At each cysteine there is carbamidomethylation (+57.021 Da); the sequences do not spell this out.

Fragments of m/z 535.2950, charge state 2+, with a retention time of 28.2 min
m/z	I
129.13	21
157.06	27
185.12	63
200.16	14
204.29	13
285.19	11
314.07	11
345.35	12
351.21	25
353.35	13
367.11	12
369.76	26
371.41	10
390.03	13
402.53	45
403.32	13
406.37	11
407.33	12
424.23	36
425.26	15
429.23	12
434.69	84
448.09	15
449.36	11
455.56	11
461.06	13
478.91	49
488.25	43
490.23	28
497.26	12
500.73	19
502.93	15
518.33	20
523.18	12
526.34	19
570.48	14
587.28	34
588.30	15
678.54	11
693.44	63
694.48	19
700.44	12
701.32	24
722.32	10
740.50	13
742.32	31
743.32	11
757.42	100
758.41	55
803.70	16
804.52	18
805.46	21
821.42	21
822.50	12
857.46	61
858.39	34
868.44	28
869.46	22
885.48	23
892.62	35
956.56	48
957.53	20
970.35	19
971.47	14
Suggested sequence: IAQGLVHM[Oxidation]GK, probability 99%
Formula: C46H80N14O13S | Monoisotopic mass: 1068.5750 Da | Protein match: 26S proteasome non-ATPase regulatory subunit 2 homolog A (RPN1A, Q9SIV2) | Position in protein: 746-755 | Organism: Arabidopsis thaliana | Neutral mass: 1068.575 Da | Order taken from the database: G9-K10
Peaks accounted for: 204.29 [y_2]; 351.21 [y_3]; 488.25 [y_4]; 587.28 [y_5]; 700.44 [y_6]; 757.42 [y_7]; 885.48 [y_8]; 956.56 [y_9]; 478.91 [y_9++]; 185.12 [b_2]; 129.13 [y_1-H2O]; 868.44 [y_8-NH3]; 157.06 [a_2]; 285.19 [a_3]; 526.34 [parent-H2O++]; 588.30 [y_5 13C]; 758.41 [y_7 13C]; 957.53 [y_9 13C]

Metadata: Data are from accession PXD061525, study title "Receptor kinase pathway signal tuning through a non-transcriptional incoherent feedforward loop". Organism of origin: Arabidopsis thaliana. The study asks how CLE45 peptide signalling through the receptor kinase BAM3 regulates its downstream effector MAKR5 in Arabidopsis vascular development. MAKR5-GFP was immunoprecipitated from wild-type or bam3-2 backgrounds after mock or CLE45 treatment in three experiments (roots, seedlings, VISUAL-assay cotyledons). Interactors and MAKR5 phosphorylation were analysed by LC-MS/MS. Recorded for this sample: treatment: CLE45 peptide; material: roots; dose: 20 nM; time: 3 h treatment; extract: anti-GFP immunoprecipitate, gel lane 15-250 kDa. Protein cleavage by trypsin. Which instrument? Orbitrap Fusion. Fragments were measured at unit resolution, so match them within 0.5 m/z.